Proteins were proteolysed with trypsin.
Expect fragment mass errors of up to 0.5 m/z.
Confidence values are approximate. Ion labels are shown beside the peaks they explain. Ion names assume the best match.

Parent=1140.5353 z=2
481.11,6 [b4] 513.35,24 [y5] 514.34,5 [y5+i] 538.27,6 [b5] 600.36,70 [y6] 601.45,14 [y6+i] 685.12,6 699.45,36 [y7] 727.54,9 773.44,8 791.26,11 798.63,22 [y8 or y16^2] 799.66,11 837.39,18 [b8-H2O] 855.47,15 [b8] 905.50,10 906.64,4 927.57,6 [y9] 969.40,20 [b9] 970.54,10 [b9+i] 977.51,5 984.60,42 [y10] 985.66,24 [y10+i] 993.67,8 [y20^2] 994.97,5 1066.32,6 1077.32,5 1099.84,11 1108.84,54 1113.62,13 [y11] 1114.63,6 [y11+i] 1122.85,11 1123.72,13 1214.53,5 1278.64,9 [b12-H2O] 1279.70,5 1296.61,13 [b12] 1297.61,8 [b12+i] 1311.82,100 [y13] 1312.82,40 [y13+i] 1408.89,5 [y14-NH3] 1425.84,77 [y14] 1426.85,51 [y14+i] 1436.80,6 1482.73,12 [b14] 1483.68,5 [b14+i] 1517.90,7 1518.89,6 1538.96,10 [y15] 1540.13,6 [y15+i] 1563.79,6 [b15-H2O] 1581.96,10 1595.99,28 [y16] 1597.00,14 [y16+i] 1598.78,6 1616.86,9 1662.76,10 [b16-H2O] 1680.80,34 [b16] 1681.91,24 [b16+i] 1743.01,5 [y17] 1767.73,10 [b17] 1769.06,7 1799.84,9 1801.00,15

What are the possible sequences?
M[Oxidation]M[Oxidation]GEGFGINPTEGEVVSPIAGR (firm)

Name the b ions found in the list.
b4, b5, b8, b9, b12, b14, b16 and b17.

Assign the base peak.
Ion y13 is the peak at m/z 1311.82: the last 13 residues (PTEGEVVSPIAGR), charge 1+.

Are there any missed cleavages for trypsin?
No site was missed.

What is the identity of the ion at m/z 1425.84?
You are looking at y14 at m/z 1425.84, which corresponds to the last 14 residues (NPTEGEVVSPIAGR), charge 1+.